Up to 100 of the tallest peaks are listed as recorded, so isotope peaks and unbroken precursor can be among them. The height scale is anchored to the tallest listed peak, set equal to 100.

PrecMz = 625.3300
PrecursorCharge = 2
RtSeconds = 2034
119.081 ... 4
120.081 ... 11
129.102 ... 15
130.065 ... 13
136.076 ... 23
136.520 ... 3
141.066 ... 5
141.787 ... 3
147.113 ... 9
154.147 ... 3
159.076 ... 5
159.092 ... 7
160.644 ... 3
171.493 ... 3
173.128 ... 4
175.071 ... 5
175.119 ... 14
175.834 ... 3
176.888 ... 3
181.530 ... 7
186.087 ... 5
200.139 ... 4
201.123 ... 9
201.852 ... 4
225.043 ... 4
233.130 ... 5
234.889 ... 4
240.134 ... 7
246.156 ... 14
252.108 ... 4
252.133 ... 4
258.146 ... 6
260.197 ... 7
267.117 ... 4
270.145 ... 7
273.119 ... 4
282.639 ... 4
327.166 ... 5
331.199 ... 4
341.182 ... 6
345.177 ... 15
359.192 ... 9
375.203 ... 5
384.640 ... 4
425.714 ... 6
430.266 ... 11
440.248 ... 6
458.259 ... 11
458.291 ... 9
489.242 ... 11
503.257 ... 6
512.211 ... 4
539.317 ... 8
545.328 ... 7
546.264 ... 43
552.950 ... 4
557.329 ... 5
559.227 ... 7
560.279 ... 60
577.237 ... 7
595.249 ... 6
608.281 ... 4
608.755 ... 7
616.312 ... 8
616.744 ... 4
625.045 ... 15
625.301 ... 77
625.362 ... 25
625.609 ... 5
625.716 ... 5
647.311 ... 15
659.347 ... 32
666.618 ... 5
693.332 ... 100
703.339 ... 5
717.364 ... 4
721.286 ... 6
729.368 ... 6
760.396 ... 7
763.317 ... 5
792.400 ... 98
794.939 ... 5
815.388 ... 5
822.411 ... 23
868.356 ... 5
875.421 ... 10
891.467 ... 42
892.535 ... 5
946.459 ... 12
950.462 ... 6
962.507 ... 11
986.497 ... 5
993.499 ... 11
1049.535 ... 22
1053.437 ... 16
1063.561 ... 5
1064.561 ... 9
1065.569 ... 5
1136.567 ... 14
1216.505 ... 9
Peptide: LSSAVVFGGGEAR
Certainty: 99%
Mods: none; Elemental formula: C54H88N16O18; Calculated monoisotopic mass: 1248.6463 Da; Intensity explained: 50%; Backbone bonds with an ion: 11 of 12; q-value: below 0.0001
Peak identities: y7 at 693.332, y8 at 792.400, y12-17(2+) at 560.279, y6 at 546.264, y9 at 891.467, y11 at 1049.535, int SSAV at 345.177, y1 at 175.119, y12 at 1136.567, y2 at 246.156, imm. F at 120.081, b5 at 458.259, a5 at 430.266, y5 at 489.242, y10 at 962.507, b4 at 359.192, b2 at 201.123, b6-18 at 539.317, int SAV-18 at 240.134, b3-18 at 270.145, b4-18 at 341.182, int SAV at 258.146, b5-18 at 440.248, b11-18 at 986.497, y3 at 375.203, b6 at 557.329, int SA-18 at 141.066, int SS at 175.071, int SA at 159.076, a2 at 173.128, a4 at 331.199

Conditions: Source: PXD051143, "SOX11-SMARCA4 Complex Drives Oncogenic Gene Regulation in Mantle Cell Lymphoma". Species sampled: Homo sapiens. Conditions of this sample: strain: JVM2; material: nuclear protein extract; genotype: BioID2 only (control); treatment: doxycycline 0.1 ug/mL and biotin 50 uM; time: 24 h; extract: streptavidin pull-down of biotinylated proteins. The proteins were cleaved with trypsin. Spectra were acquired by HCD fragmentation; the instrument was Orbitrap Fusion Lumos.